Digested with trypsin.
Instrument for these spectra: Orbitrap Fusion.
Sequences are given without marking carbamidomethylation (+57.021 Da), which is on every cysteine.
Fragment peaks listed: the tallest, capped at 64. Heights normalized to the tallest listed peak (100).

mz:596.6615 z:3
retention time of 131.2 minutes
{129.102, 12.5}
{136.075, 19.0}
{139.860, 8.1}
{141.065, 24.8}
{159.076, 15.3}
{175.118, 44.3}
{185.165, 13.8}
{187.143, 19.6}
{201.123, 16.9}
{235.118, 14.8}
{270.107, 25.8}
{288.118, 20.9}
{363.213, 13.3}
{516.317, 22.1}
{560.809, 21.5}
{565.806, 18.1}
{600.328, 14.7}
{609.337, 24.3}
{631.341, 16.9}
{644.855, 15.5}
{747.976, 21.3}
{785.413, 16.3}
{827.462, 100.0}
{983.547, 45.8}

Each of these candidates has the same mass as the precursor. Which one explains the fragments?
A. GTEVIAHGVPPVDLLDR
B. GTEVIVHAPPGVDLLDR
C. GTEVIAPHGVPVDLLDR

Choice C (GTEVIAPHGVPVDLLDR). Matched b and y ions per candidate: 8 for A, 6 for B and 10 for C.

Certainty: near certain, 99%
Interpreted peaks: b2-H2O 141.065, b2 159.076, y1 175.118, int(PH) 235.118, b3-H2O 270.107, b3 288.118, y4 516.317, y10 2+ 560.809, y11-H2O 2+ 600.328, y11 2+ 609.337, y5 631.341, y12 2+ 644.855, y7 827.462, y9 983.547